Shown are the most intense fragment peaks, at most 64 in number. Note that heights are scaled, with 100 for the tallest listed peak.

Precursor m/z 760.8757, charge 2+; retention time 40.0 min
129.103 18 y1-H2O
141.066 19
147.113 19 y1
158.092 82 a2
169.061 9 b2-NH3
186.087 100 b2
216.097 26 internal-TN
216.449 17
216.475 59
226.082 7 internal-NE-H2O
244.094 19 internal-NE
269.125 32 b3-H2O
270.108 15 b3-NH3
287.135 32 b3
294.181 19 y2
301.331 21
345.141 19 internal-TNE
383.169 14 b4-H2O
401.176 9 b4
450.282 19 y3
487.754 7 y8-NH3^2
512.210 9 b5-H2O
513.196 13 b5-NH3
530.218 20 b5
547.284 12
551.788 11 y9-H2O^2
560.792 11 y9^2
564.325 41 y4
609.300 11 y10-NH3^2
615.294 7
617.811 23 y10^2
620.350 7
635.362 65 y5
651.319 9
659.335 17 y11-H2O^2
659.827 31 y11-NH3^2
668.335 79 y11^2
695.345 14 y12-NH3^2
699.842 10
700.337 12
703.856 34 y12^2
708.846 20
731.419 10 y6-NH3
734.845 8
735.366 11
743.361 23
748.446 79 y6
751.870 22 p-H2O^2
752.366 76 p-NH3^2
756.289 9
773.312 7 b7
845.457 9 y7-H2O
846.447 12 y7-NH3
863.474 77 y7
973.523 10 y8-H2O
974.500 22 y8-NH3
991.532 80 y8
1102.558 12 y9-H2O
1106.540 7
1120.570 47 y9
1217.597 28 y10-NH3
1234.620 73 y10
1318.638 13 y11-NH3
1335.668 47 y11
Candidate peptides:
- NATNEQDLANRFK, firm
Formula: C63H101N21O23 | Mass error: -0.7 ppm | Explained intensity: 85% | Backbone bonds with an ion: 12 of 12 | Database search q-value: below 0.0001 | Protein match: Catenin alpha-2 (Ctnna2, Q61301) | Protein positions: 165-177 | Organism: Mus musculus | Precursor neutral mass: 1519.737 Da | Order not shown by the fragments: none

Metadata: Origin (species): Mus musculus. Sample details: strain: C57BL/10J; extract: SDS lysate, MED FASP LysC and trypsin digest. The digesting enzyme was trypsin. These are HCD spectra acquired on Q Exactive HF.